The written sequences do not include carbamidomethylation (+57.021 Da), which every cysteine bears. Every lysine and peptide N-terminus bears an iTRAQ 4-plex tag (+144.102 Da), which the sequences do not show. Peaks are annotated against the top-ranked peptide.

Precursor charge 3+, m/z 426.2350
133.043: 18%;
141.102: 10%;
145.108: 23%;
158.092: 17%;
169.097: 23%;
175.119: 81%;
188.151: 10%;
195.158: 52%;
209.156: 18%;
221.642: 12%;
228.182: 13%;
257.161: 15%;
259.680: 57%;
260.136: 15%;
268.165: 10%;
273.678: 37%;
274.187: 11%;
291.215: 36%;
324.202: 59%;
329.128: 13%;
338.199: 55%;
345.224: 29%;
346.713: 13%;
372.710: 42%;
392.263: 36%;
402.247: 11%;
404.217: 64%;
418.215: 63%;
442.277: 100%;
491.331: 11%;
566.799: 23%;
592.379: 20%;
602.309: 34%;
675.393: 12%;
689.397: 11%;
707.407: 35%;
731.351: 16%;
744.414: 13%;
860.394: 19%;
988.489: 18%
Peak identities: 175.12 y1; 274.19 y2; 345.22 y3; 442.28 y4; 221.64 y4++; 602.31 y5; 731.35 y6; 860.39 y7; 209.16 b1++; 273.68 b2++; 675.39 b3; 338.20 b3++; 418.22 b4++; 158.09 y1-NH3; 257.16 y2-NH3; 141.10 internal PA-CO; 169.10 internal PA; 268.17 internal PAV; 329.13 internal CPA; 133.04 immonium C(cam); 145.11 tag ion
Best hit: KEECPAVR
Conf.: near certain
Precursor mass error: -1.3 ppm
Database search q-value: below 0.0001
Source protein: Protein disulfide-isomerase (P4hb, P09103)
Protein positions: 311-318
Organism: Mus musculus
Observed mass: 1275.683 Da

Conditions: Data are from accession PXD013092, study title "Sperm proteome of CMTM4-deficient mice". organism=Mus musculus. Sample details: material: sperm; itraq mix: Cmtm4 knockout and wild type. Peptides were produced with trypsin as the protease. Which instrument? Q Exactive.